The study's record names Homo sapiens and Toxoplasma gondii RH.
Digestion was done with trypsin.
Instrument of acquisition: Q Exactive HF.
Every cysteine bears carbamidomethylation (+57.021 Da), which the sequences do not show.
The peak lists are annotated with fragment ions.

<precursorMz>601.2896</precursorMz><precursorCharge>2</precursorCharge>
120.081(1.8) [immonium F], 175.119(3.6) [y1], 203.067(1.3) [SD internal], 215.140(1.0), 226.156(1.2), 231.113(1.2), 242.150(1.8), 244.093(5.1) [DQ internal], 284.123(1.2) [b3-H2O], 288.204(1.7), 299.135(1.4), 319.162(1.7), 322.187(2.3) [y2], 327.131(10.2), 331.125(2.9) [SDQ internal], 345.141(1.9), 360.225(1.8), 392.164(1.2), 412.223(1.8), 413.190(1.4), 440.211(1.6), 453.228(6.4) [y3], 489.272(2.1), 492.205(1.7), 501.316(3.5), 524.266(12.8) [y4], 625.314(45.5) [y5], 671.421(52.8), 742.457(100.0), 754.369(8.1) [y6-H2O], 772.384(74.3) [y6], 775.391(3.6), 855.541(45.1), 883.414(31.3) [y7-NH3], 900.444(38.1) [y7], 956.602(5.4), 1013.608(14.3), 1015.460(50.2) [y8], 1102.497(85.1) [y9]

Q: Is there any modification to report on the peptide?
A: No reportable modification.

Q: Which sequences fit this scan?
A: VSDQFTAMFR
Probability: 0.99

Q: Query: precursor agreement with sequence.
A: Expected m/z 601.2871; deviation +4.1 ppm.

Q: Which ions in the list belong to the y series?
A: y1, y2, y3, y4, y5, y6, y7, y8 and y9.